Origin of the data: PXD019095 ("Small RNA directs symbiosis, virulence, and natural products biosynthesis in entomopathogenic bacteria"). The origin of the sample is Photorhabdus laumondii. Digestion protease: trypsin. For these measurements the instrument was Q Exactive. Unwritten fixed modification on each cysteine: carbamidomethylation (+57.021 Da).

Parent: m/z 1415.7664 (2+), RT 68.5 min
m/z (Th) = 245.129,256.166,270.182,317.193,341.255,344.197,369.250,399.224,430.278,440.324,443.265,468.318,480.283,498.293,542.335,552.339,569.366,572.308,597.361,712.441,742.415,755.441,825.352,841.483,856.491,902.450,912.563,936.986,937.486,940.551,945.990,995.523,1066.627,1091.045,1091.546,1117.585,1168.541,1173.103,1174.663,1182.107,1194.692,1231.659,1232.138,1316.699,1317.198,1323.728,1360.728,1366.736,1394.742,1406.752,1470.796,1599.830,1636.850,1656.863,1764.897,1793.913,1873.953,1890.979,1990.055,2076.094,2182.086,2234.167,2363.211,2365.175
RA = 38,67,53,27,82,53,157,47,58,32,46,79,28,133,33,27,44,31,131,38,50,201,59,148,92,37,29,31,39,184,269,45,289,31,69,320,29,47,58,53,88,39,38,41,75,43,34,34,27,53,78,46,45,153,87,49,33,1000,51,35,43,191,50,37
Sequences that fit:
1. VVGLVEPFVPHGEFEQPITPVELAAR (0.99)
Modified residues: none
Formula: C132H204N32O37
Theoretical neutral mass: 2829.5065 Da
Bond coverage: 18 of 25
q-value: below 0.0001
Source protein: GTP cyclohydrolase 1 type 2 homolog (GPY51_02800, A0A6L9JFN7)
Location: 120-145
Organism: Photorhabdus laumondii
Neutral mass: 2829.518 Da
Ions assigned:
317.193,y3
430.278,y4
755.441,y7
856.491,y8
1066.627,y10
1194.692,y11
1323.728,y12
1470.796,y13
1599.830,y14
1656.863,y15
1793.913,y16
1890.979,y17
945.990,y17++
1990.055,y18
995.523,y18++
2234.167,y20
1117.585,y20++
2363.211,y21
1182.107,y21++
1316.699,y24++
256.166,b3
369.250,b4
468.318,b5
597.361,b6
841.483,b8
940.551,b9
1174.663,b11
1360.728,b13
1636.850,b15
1764.897,b16
2076.094,b19
1873.953,y17-NH3
936.986,y17-H2O++
937.486,y17-NH3++
1173.103,y21-H2O++
341.255,a4
440.324,a5
569.366,a6
912.563,a9
1406.752,p-H2O++
245.129,internal PF
270.182,internal VGL
344.197,internal PFV
399.224,internal GLVE
1317.198,y24++ M+1